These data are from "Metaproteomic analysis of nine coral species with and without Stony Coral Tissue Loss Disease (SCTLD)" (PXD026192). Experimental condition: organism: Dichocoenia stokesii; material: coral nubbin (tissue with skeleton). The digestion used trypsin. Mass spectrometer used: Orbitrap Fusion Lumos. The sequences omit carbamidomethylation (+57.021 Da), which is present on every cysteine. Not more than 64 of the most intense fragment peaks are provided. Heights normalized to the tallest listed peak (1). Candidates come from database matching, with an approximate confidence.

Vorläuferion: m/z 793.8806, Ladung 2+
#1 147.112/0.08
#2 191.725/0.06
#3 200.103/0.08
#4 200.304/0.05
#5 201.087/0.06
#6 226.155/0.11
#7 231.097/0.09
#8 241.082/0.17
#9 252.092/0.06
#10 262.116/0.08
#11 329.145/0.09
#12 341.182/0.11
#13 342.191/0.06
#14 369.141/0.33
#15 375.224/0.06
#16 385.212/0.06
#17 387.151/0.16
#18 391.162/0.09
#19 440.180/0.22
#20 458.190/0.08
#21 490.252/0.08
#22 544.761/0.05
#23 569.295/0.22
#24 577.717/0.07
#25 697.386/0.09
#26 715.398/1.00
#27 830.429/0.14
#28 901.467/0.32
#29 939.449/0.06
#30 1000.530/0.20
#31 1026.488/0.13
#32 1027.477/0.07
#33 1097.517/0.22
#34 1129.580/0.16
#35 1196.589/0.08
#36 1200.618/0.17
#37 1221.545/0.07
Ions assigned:
m/z 147.112: y1
m/z 200.103: internal-QA
m/z 201.087: internal-AE
m/z 226.155: internal-PK
m/z 231.097: a2
m/z 241.082: b2-H2O
m/z 329.145: internal-EQA
m/z 341.182: internal-DPK
m/z 369.141: b3-H2O
m/z 375.224: y3
m/z 387.151: b3
m/z 440.180: b4-H2O
m/z 458.190: b4
m/z 490.252: y4
m/z 569.295: internal-PKDLD
m/z 697.386: y6-H2O
m/z 715.398: y6
m/z 830.429: y7
m/z 901.467: y8
m/z 1000.530: y9
m/z 1097.517: b10
m/z 1129.580: y10
m/z 1200.618: y11
Match: EEQAEVADPKDLDK
Confidence: very high, 99%
Not ruled out: n/a
PTMs: none
Calculated mass: 1585.7471 Da
Share of listed intensity explained: 81%
Bonds covered: 9 of 13
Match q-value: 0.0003
Neutral mass: 1585.747 Da